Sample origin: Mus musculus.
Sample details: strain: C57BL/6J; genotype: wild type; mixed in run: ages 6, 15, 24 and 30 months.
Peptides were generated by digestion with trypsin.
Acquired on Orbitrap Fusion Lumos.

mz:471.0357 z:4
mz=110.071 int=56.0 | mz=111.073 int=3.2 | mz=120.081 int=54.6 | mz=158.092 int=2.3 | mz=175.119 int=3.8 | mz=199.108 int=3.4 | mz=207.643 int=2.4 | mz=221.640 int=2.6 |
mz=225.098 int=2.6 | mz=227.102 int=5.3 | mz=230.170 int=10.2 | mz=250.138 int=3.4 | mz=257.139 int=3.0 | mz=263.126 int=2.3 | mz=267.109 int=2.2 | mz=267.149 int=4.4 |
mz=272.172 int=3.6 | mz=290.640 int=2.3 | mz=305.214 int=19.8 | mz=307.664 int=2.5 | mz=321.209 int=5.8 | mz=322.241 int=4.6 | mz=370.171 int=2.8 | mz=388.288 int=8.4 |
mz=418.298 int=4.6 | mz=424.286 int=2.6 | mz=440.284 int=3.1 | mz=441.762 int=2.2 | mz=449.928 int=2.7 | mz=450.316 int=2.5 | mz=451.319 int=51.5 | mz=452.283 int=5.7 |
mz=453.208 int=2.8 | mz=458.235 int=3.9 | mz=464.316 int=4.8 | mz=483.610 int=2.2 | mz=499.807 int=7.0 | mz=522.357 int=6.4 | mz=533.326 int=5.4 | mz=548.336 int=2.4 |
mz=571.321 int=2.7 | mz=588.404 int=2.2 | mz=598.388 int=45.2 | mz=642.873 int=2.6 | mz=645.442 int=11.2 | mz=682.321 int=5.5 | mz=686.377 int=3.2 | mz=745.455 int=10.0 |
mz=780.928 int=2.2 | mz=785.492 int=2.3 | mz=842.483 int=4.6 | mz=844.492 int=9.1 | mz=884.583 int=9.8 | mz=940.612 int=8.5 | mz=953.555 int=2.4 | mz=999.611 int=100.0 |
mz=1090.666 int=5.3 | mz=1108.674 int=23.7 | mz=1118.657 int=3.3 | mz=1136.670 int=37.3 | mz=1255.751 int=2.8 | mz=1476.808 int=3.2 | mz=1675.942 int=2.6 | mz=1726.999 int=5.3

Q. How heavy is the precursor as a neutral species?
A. In daltons, 1880.114, from (m/z − 1.00728) × 4.

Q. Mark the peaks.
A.
451.319,y1+
598.388,y2+
745.455,y3+
441.762,y4++
452.283,b1+
884.583,b2+
999.611,b3+
1136.670,b4+
1118.657,b4-H2O+
424.286,a1+
1108.674,a4+
548.336,int. K(tmtpro)D
110.071,imm(H)
120.081,imm(F)
305.214,tag ion
111.073,imm(H) isotope

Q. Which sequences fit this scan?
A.
  (tmtpro)-FK(tmtpro)DHFFK(tmtpro) (99%)

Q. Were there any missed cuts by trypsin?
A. Number missed: 1, directly after K2.